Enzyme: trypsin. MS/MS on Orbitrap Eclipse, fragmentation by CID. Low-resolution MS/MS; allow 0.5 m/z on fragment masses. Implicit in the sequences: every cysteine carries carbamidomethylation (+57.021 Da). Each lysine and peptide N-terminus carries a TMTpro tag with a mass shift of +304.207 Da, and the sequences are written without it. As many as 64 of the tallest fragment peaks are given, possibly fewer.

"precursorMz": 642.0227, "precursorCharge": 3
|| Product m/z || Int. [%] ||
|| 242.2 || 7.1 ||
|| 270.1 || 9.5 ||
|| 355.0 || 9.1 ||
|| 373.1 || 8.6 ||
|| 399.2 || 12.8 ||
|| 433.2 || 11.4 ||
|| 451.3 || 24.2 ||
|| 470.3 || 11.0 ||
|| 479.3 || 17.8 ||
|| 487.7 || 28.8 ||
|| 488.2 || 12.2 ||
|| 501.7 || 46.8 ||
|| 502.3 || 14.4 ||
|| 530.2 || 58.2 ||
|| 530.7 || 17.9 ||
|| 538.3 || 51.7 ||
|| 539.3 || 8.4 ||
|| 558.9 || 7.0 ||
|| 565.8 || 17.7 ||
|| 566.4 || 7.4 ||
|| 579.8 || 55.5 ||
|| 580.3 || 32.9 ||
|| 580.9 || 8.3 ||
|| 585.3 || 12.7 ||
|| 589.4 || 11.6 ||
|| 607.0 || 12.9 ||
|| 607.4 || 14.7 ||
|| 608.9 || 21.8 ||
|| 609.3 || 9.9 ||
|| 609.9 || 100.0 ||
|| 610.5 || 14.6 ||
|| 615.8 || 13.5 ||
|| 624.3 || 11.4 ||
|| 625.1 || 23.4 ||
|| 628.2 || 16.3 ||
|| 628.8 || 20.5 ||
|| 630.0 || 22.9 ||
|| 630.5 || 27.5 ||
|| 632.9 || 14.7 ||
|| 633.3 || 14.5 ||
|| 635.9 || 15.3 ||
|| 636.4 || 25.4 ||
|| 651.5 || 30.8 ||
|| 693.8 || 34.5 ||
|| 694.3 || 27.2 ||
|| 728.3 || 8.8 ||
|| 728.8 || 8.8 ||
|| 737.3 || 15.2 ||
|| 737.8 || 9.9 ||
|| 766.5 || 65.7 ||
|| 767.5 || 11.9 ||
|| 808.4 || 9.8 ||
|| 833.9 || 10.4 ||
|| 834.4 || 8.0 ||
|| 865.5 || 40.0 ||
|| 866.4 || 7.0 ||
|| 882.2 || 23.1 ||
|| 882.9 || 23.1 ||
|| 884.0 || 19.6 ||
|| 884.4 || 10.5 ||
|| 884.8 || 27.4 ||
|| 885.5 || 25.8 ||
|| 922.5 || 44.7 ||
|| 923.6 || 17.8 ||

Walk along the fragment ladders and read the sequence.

A neutral mass of 1923.046 Da follows from the precursor at m/z 642.0227 with charge 3+.

The y ladder begins at 19.018 (water plus a proton) and is read from the C-terminus:
y1 451.3: +432.3 = K(+304.21)
y2 538.3: +87.0 = S
y3 651.5: +113.2 = L/I
y4 766.5: +115.0 = D
y5 865.5: +99.0 = V
y6 922.5: +57.0 = G
Last y ion to MH+: 1001.6 = an unassigned stretch

Start at 1.007 (a proton) and follow the b series from the N-terminus:
b1 433.2: +432.2 = Q with the terminal +304.21
b2 580.3: +147.1 = F
b4 808.4: +228.1 = possibly D + L/I, or E + V, or M + P, or N + N (order not shown)

The complement of y 922.5 lies 194.2 from b 808.4: possibly G + H, or P + P (order not shown)

Reading, N- to C-terminus: QF{228.1}{194.2}GVDLSK (unresolved stretches are given as masses). I and L are not distinguished.

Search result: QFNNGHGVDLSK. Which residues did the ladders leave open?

NN weighs 228.086, for the gap of 228.1.
GH weighs 194.080, for the gap of 194.2.
Calculated mass 1923.046 Da; observed 1923.046 Da.

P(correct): 99%
Fragment matches:
| m/z | ion |
|---|---|
| 433.2 | b1 |
| 451.3 | y1 |
| 501.7 | b6^2 |
| 530.2 | b7^2 or y7^2 |
| 538.3 | y2 |
| 539.3 | y2 M+1 |
| 558.9 | y8^2 |
| 579.8 | b8^2 |
| 580.3 | b2 |
| 615.8 | y9^2 |
| 651.5 | y3 |
| 693.8 | b10^2 |
| 737.3 | b11^2 or y11-H2O^2 |
| 766.5 | y4 |
| 767.5 | y4 M+1 |
| 808.4 | b4 |
| 865.5 | y5 |
| 866.4 | y5 M+1 |
| 922.5 | y6 |
| 923.6 | y6 M+1 |